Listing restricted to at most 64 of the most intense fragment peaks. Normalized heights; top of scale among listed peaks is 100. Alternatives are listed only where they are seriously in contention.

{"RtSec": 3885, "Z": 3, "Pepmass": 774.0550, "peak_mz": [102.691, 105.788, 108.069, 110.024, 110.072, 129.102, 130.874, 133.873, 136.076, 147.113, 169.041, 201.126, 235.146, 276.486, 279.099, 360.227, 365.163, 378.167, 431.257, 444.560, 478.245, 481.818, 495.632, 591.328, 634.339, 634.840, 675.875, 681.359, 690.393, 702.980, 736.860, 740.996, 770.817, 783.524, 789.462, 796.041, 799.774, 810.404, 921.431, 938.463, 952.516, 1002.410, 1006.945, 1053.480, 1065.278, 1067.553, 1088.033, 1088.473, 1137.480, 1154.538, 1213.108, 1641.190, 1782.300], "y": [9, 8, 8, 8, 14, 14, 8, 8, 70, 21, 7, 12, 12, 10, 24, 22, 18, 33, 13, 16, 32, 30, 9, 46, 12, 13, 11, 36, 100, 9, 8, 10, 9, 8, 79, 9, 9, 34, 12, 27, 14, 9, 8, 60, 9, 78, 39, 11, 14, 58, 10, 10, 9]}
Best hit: [Acetyl]-GAHGIIVVYDVTDQESYANVK
How sure: high, 99%
Alternatives: -
Theoretical neutral mass: 2319.1383 Da
Mass error: +2.1 ppm
Matched intensity: 72%
Protein match: Ras-related protein Rab-1B (RAB1B, Q9H0U4)
Position in protein: 80-100
Organism: Homo sapiens
Observed mass: 2319.143 Da
Order taken from the database: G1-G4, S16-Y17, N19-V20
Ions assigned:
imm. H 110.07
y1-H2O 129.10
imm. Y 136.08
y1 147.11
int VT 201.13
int YD 279.10
y3 360.23
b4 365.16
int VYD 378.17
y4 431.26
b5 478.25
b6 591.33
b12 2+ 634.34
b12 2+ 13C 634.84
y6 681.36
b7 690.39
b8 789.46
y7 810.40
y8-NH3 921.43
y8 938.46
b9 952.52
y9 1053.48
b10 1067.55
y10 1154.54

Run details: The sample analysed here came from Homo sapiens. Digestion enzyme: trypsin. The experiment used HCD for fragmentation.